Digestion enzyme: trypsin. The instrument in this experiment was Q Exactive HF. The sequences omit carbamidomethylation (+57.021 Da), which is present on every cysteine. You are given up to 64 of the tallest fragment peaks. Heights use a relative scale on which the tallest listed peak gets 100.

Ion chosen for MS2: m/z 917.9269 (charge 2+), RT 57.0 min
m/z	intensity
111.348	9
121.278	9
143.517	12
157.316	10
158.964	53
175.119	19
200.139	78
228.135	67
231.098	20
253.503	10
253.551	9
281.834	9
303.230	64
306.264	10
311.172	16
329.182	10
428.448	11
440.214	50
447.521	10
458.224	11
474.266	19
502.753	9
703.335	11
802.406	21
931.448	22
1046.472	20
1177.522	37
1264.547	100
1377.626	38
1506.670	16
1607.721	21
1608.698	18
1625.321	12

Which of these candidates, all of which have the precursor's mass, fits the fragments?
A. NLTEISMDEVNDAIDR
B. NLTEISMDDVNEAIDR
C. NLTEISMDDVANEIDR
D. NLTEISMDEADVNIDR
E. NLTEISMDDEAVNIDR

The peptide is NLTEISMDEVNDAIDR (A).

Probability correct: 99%
Peaks accounted for: y(11) at 1264.547; a(2) at 200.139; b(2) at 228.135; b(4)-H2O at 440.214; y(12) at 1377.626; y(10) at 1177.522; y(8) at 931.448; y(7) at 802.406; y(14) at 1607.721; internal-TE at 231.098; y(9) at 1046.472; y(1) at 175.119; y(4) at 474.266; b(3)-H2O at 311.172; y(13) at 1506.670; y(6) at 703.335; b(4) at 458.224; b(3) at 329.182